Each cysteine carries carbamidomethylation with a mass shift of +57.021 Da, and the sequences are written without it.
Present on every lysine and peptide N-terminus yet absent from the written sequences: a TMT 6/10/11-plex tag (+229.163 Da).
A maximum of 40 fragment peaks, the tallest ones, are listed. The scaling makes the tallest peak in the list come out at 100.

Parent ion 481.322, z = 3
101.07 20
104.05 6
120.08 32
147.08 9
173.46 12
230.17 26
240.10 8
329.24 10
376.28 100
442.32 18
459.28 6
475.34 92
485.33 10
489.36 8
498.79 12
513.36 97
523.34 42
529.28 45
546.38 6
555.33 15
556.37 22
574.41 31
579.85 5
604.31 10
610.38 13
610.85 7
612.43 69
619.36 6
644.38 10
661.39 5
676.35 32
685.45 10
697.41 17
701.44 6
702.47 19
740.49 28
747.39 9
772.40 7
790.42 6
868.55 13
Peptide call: VLAVQQVVK (99%)
Modified residues: only the fixed ones | Formula: C61[13C]8H122N14[15N]2O16 | Bonds covered: 8 of 8 | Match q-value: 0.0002 | Organism: Homo sapiens | Observed mass: 1440.944 Da | Stretches of unproven order: none
Matched peaks: 101.07 [imm(Q)] | 230.17 [tag ion] | 329.24 [b1] | 376.28 [y1] | 442.32 [b2] | 475.34 [y2] | 513.36 [b3] | 574.41 [y3] | 612.43 [b4] | 685.45 [y4-NH3] | 702.47 [y4] | 740.49 [b5] | 868.55 [b6]

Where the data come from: Sample source (organism): Homo sapiens. The sample: material: sperm from semen; clinical group: normal. Proteolytic enzyme: trypsin. Spectra from Orbitrap Fusion, fragmentation method HCD.